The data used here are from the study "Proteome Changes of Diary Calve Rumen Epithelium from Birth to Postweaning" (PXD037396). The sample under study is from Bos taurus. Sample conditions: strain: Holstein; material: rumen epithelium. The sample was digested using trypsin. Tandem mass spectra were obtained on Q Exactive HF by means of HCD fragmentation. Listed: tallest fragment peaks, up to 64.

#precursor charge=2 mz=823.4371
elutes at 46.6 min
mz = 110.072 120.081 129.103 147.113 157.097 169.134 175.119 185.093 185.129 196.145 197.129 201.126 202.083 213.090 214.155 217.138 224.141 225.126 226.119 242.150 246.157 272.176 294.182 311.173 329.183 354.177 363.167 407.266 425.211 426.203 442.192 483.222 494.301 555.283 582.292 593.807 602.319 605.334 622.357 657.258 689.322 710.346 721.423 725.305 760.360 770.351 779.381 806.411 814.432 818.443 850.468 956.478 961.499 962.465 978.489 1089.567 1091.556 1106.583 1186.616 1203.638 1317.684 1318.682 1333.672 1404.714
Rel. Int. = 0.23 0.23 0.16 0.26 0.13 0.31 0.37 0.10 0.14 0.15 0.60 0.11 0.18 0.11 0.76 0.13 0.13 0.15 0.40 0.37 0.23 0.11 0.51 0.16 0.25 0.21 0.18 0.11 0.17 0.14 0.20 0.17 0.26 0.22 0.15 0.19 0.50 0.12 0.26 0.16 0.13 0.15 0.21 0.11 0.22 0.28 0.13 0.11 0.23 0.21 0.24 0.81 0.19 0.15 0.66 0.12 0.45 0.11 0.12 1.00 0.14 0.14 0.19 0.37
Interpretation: QLSNPQQEVQSIFK
Estimated confidence: confident, 99%
Modified residues: none; Calculated mass: 1644.8471 Da; Explained intensity: 57%; From protein: AP-2 complex subunit alpha-2 (AP2A2, Q0VCK5); Position in protein: 842-855; Protein's organism: Bos taurus; Neutral mass: 1644.860 Da; Residues the ladder does not order: Q1-L2
Matched peaks: [(120.081, "imm(F)"), (129.103, "y1-18"), (147.113, "y1"), (201.126, "internal LS"), (202.083, "internal SN"), (214.155, "a2"), (224.141, "b2-18"), (225.126, "b2-17"), (226.119, "internal PQ"), (242.150, "b2"), (294.182, "y2"), (311.173, "b3-18"), (329.183, "b3"), (354.177, "internal PQQ"), (407.266, "y3"), (425.211, "b4-18"), (426.203, "b4-17"), (483.222, "internal PQQE"), (494.301, "y4"), (582.292, "internal PQQEV"), (593.807, "y10-17^2"), (602.319, "y10^2"), (605.334, "y5-17"), (622.357, "y5"), (710.346, "internal PQQEVQ"), (721.423, "y6"), (814.432, "p-18^2"), (850.468, "y7"), (961.499, "y8-17"), (1089.567, "y9-17"), (1106.583, "y9"), (1186.616, "y10-17"), (1203.638, "y10"), (1317.684, "y11"), (1318.682, "y11+i"), (1404.714, "y12")]
Another precursor seems to contribute: SPQELLC[Carbamidomethyl]GASLISDR (2+, m/z 823.42): y1 175.119, b2 185.093, b4 442.192, b5 555.283, y8 818.443, y10 1091.556, y12 1333.672